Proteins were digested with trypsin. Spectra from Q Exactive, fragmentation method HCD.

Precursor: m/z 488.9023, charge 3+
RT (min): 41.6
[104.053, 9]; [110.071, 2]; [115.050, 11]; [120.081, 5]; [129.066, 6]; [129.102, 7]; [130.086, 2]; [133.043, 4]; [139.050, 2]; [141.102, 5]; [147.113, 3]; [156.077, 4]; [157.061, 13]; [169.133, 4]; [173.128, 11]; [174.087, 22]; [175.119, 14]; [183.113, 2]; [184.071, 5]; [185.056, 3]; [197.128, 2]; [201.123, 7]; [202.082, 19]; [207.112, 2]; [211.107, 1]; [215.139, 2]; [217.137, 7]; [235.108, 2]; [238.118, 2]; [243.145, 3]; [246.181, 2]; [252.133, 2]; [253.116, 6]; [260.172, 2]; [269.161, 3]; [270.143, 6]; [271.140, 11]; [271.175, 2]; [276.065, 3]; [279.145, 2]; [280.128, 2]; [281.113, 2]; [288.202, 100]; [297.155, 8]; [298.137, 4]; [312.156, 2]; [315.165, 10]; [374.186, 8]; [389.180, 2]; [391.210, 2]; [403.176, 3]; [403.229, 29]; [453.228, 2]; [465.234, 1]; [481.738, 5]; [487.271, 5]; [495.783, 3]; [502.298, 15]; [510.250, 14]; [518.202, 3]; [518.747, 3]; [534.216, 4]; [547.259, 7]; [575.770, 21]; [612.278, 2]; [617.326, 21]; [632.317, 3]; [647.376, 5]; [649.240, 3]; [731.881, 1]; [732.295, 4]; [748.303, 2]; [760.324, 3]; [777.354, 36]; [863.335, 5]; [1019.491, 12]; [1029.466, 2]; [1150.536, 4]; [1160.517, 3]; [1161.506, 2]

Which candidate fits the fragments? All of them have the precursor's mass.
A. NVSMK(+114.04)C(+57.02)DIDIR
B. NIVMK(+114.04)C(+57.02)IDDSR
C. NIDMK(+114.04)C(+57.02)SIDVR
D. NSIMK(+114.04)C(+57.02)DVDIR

Result: D, NSIMK(+114.04)C(+57.02)DVDIR. Count of matched b and y ions: 3 for A, 1 for B, 2 for C and 14 for D.

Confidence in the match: secure
Peak labels: 288.202 is y2, 777.354 is y6, 403.229 is y3, 174.087 is a2, 617.326 is y5, 575.770 is y8^2+, 202.082 is b2, 502.298 is y4, 175.119 is y1, 510.250 is y7^2+, 1019.491 is y7, 173.128 is int. SI-28, 315.165 is b3, 104.053 is imm(M), 297.155 is b3-18, 374.186 is int. MK(+114.04), 201.123 is int. SI, 184.071 is b2-18, 487.271 is int. IMK(+114.04), 298.137 is b3-17, 133.043 is imm(C(cam)), 1150.536 is y8, 534.216 is int. MK(+114.04)C(+57.02), 518.202 is int. K(+114.04)C(+57.02)D, 276.065 is int. C(+57.02)D, 185.056 is b2-17, 649.240 is int. MK(+114.04)C(+57.02)D, 632.317 is y9^2+, 760.324 is y6-17, 403.176 is int. K(+114.04)C(+57.02), 271.175 is y2-17, 183.113 is int. SI-18, 389.180 is y6^2+